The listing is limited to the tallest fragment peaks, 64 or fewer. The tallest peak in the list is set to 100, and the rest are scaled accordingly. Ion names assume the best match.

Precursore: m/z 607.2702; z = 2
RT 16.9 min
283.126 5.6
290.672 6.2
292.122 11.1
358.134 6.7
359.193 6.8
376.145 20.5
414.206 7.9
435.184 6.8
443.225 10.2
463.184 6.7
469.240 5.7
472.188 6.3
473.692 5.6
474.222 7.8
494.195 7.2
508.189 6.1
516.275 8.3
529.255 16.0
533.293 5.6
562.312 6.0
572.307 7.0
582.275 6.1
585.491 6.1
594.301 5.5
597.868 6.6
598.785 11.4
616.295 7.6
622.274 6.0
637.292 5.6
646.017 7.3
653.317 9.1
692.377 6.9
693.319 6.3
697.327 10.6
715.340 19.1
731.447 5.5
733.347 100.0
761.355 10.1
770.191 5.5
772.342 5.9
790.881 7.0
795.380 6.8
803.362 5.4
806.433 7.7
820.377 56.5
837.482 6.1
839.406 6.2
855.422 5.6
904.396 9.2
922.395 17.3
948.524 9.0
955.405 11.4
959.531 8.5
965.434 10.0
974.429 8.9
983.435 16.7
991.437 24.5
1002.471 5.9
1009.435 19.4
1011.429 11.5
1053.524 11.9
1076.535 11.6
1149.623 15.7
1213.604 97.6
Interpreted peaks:
- y2, 292.122
- y4, 508.189
- y6, 733.347
- y7, 820.377
- y8, 983.435
- b8, 922.395
- b9, 1009.435
- y6-H2O, 715.340
- y7-NH3, 803.362
- y8-H2O, 965.434
- b3-H2O, 376.145
- b4-H2O, 463.184
- b8-H2O, 904.396
- b9-H2O, 991.437
- int PKTDS, 529.255
Putative peptide: ETYSPKTDSW
Confidence: near certain
Formula: C54H76N12O20 | Monoisotopic mass: 1212.5299 Da | Precursor mass error: -3.3 ppm | Intensity explained: 42% | Cleavages seen: 6 of 9 | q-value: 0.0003 | Organism: Homo sapiens | Residues the ladder does not order: E1-T2, P5-K6, T7-D8

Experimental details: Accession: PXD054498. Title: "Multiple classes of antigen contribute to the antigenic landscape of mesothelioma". The sample under study is from Homo sapiens. Conditions of this sample: material: pleural effusion cells; clinical group: epithelioid malignant pleural mesothelioma; extract: HLA class I peptides (W6/32 immunoprecipitation). Take into account that no protease digestion was applied to these peptides. The instrument used was Bruker Daltonics timsTOF series.